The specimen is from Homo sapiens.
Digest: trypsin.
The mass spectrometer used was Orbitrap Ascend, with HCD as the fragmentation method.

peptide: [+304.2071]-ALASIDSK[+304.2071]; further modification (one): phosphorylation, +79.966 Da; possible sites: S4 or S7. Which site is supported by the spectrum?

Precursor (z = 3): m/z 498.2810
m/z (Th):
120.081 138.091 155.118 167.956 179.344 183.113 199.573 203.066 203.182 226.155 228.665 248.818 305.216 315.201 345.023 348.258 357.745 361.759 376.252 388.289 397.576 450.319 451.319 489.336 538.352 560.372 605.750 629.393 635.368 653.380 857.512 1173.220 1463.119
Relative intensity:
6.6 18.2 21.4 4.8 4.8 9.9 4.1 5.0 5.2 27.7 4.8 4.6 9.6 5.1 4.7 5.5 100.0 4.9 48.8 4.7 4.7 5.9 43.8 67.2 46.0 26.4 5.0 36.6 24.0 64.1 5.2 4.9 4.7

The assignment to S4 agrees with y2 at 538.352 and y3 at 653.380, while the assignment to S7 does not. The site turns out to be S4: [+304.2071]-ALAS[+79.9663]IDSK[+304.2071].

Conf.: 0.99
Labelled peaks:
203.066: internal DS
305.216: tag ion
348.258: a1
376.252: b1
451.319: y1
489.336: b2
538.352: y2
560.372: b3
629.393: b4-H3PO4
635.368: y3-H2O
653.380: y3
857.512: b6-H3PO4